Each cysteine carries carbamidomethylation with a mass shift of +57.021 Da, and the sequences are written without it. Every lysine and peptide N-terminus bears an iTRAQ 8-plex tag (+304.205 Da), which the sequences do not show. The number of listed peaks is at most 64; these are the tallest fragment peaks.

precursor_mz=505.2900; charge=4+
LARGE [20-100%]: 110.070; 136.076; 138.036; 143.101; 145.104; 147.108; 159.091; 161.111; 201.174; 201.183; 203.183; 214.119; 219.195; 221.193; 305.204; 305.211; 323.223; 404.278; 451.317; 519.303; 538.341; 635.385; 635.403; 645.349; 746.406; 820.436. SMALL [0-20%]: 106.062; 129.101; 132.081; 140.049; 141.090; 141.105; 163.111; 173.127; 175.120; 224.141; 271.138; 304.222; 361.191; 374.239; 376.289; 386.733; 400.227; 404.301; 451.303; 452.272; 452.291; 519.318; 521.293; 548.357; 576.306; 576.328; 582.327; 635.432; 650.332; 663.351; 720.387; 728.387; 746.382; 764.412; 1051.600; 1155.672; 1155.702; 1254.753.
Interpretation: VN[Deamidated]GSTVNVGIHPSK
Posterior probability: 0.99
Modifications: deamidation on N2
Formula: C74[13C]14H148N24[15N]2O27
Theoretical neutral mass: 2017.1418 Da
Mass error: -5.4 ppm
Share of listed intensity explained: 35%
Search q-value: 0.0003
Annotation:
mz,ion
110.070,imm. H
271.138,internal NVG
305.211,intact tag
376.289,a1
386.733,y4++
404.278,b1
451.317,y1
519.303,b2
538.341,y2
576.328,b3
635.403,y3
645.349,b4-H2O
663.351,b4
746.406,b5-H2O
764.412,b5
1155.672,y8
1254.753,y9

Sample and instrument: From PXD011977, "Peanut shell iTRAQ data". Material from Arachis hypogaea was analysed. Sample conditions: run type: fraction series; material: shell; extract: high-pH reversed-phase peptide fraction; itraq channels: mixed treatment conditions. Enzyme used for proteolysis: trypsin. Acquisition instrument: TripleTOF 5600.